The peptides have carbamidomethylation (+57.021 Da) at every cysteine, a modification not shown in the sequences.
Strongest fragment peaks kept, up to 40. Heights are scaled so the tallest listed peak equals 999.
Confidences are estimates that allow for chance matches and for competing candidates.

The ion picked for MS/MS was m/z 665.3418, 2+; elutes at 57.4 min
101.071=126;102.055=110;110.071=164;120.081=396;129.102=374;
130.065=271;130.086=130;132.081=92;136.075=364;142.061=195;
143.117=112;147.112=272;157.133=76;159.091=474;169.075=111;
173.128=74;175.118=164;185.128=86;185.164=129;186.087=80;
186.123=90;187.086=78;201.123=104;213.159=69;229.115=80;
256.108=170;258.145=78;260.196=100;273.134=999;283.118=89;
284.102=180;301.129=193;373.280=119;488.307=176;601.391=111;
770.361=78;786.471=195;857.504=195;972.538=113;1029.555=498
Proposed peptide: NWGDAGQIDLLK
ID confidence: almost certain
Competing matches: -
Modified residues: none | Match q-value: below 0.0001 | Protein: Uncharacterized protein (PHATRDRAFT_31339, B7GEJ8)
Ion assignments: immonium Q = 101.071, y1-H2O+ = 129.102, y1-NH3+ = 130.086, y1+ = 147.112, immonium W = 159.091, int GQ = 186.087, y2+ = 260.196, a2+ = 273.134, b2-H2O+ = 283.118, b2-NH3+ = 284.102, b2+ = 301.129, y3+ = 373.280, y4+ = 488.307, y5+ = 601.391, y7+ = 786.471, y8+ = 857.504, y9+ = 972.538, y10+ = 1029.555

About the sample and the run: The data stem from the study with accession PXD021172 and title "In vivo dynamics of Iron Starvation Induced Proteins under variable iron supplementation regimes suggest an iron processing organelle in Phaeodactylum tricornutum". The sample under study is from Phaeodactylum tricornutum. The sample was digested using trypsin. Instrument for these spectra: Q Exactive Plus.